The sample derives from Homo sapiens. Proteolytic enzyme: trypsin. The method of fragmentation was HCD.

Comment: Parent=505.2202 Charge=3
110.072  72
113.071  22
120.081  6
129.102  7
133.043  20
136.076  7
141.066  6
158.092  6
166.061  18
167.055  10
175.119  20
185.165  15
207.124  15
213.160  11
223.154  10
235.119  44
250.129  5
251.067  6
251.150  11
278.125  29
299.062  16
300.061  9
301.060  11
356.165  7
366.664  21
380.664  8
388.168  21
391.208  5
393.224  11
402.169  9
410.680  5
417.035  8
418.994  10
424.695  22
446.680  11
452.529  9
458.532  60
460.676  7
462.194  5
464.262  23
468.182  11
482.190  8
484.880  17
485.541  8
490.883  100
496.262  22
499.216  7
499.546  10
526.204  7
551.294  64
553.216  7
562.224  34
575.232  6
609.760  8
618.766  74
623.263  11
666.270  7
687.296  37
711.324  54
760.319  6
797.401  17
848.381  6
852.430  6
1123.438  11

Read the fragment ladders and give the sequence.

Precursor neutral mass is 1512.639 Da (m/z 505.2202, charge state 3+).

y ions in order from the C-terminus, measured from water plus a proton (19.018):
y1 175.119: +156.101 = R
y3 393.224: +218.105 = a gap (could be A + F, in either order)
y4 464.262: +71.038 = A
y5 551.294: +87.032 = S
y6 711.324: +160.030 = C(+57.02)
y7 848.381: +137.057 = H
y9 1123.438: +275.057 = a gap (could be C(+57.02) + D, in either order)
Final y -> MH+: 390.21 = an open gap

b ions in order from the N-terminus, measured from a proton (1.007):
b1 141.066: +140.059 = P with the terminal +43.01
b2 278.125: +137.059 = H
b3 391.208: +113.083 = L/I
b5 666.270: +275.062 = a gap (could be C(+57.02) + D, in either order)

Together the steps give (+43.01)-PHL{275.062}HC(+57.02)SA{218.105}R, with each open stretch written as its mass. I and L are not distinguished.

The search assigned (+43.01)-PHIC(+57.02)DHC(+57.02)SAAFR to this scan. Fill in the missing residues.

275.062 Da is C(+57.02)D, whose residues add up to 275.058.
218.105 Da is AF, whose residues add up to 218.106.
Whole peptide: calculated 1512.635 Da, measured 1512.639.

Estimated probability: 99%
Fragment assignments: 175.119 y1, 393.224 y3, 464.262 y4, 551.294 y5, 711.324 y6, 356.165 y6(2+), 848.381 y7, 424.695 y7(2+), 1123.438 y9, 562.224 y9(2+), 618.766 y10(2+), 687.296 y11(2+), 458.532 y11(3+), 141.066 b1, 278.125 b2, 391.208 b3, 666.270 b5, 402.169 b6(2+), 158.092 y1-NH3, 553.216 y9-H2O(2+), 609.760 y10-H2O(2+), 113.071 a1, 250.129 a2, 499.216 prec-H2O(3+), 499.546 prec-NH3(3+), 223.154 internal HI-CO, 251.150 internal HI, 526.204 internal HIC(+57.02)D, 110.072 imm(H), 120.081 imm(F), 133.043 imm(C(cam))